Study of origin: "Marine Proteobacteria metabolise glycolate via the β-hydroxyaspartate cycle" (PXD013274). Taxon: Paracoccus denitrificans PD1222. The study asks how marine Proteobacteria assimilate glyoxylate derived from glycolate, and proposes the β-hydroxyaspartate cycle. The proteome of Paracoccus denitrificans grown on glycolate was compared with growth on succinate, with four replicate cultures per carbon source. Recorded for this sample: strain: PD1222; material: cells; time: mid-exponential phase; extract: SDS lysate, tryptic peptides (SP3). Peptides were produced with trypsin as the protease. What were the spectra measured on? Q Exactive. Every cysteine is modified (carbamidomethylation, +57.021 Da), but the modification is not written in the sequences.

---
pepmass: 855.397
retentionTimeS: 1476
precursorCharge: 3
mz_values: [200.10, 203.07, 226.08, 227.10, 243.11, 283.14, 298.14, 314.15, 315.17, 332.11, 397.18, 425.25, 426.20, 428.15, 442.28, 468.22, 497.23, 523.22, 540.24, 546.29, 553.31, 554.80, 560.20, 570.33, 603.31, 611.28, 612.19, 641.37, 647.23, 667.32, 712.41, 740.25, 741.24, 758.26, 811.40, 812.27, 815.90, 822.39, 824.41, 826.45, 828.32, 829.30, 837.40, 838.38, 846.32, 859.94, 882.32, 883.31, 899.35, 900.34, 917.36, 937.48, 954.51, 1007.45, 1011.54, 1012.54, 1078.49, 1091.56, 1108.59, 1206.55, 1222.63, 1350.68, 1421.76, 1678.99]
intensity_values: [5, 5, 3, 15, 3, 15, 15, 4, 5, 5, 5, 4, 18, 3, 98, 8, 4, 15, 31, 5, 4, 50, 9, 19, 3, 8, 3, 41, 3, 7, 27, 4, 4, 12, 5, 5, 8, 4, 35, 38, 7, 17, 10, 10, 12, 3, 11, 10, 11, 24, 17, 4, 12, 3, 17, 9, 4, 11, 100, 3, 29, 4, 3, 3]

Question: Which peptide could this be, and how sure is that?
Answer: SDENNSGAAAPEAQNPGQNAAQPAVR (confidence 0.99)

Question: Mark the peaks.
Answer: 200.10 int AQ; 203.07 b2; 227.10 int PE; 243.11 int QN; 283.14 int PGQ; 298.14 int APE; 314.15 int AQN; 332.11 b3; 397.18 int QNPG; 425.25 y4-17; 426.20 int PEAQ; 428.15 b4-18; 442.28 y4; 468.22 int PGQNA; 540.24 int PEAQN; 546.29 y11-17^2; 553.31 y5-17; 554.80 y11^2; 560.20 b5; 570.33 y5; 603.31 y12-17^2; 641.37 y6; 647.23 b6; 667.32 y13-17^2; 712.41 y7; 758.26 b8-17; 815.90 y16-17^2; 824.41 y16^2; 826.45 y8; 828.32 b9-18; 829.30 b9-17; 846.32 b9; 859.94 y17^2; 899.35 b10-18; 900.34 b10-17; 917.36 b10; 937.48 y9-17; 954.51 y9; 1011.54 y10; 1091.56 y11-17; 1108.59 y11; 1222.63 y12; 1350.68 y13

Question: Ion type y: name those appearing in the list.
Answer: y4, y5, y6, y7, y8, y9, y10, y11, y12, y13, y16 and y17.

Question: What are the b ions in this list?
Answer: b2, b3, b5, b6, b9 and b10.